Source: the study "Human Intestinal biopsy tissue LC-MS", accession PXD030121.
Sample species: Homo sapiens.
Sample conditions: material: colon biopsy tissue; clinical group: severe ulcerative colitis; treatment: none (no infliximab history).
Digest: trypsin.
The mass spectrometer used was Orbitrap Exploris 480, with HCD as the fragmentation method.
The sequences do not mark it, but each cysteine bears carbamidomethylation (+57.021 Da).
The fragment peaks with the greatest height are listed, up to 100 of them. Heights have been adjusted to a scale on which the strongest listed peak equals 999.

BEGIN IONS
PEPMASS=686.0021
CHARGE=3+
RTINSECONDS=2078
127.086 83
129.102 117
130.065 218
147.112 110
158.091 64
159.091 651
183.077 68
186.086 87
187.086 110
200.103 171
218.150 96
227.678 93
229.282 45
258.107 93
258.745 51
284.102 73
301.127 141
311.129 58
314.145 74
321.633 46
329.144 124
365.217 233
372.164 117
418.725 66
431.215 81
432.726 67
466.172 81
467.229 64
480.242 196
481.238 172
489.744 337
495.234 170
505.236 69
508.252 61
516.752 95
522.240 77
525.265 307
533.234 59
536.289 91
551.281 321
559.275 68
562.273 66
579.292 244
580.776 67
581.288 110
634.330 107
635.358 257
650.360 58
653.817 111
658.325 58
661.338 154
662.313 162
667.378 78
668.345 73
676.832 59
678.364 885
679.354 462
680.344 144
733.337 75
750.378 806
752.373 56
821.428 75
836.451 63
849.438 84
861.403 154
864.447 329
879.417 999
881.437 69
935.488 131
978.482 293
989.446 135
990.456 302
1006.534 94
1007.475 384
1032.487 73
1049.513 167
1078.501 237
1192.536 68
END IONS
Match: GK(carb)AHAAVWNAQEAQADFAK
Certainty: 90%
Molecular formula: C90H134N28O28 | Calculated monoisotopic mass: 2054.9922 Da | Share of listed intensity explained: 73% | Precursor neutral mass: 2054.984 Da
Annotation:
147.112	y1
218.150	y2
365.217	y3
480.242	y4
551.281	y5
750.378	y7
879.417	y8
1007.475	y9
1078.501	y10
1192.536	y11
579.292	b6
678.364	b7
864.447	b8
432.726	b8^2
978.482	b9
489.744	b9^2
1049.513	b10
525.265	b10^2
653.817	b12^2
129.102	y1-H2O
662.313	y6-NH3
733.337	y7-NH3
861.403	y8-H2O
431.215	y8-H2O^2
990.456	y9-NH3
495.234	y9-H2O^2
562.273	b6-NH3
661.338	b7-NH3
481.238	b9-NH3^2
1032.487	b10-NH3
516.752	b10-NH3^2
580.776	b11-NH3^2
836.451	a8
158.091	int NA-CO
186.086	int NA
200.103	int AQ
258.107	int QE
301.127	int WN
314.145	int NAQ
329.144	int AQE
372.164	int WNA
159.091	imm. W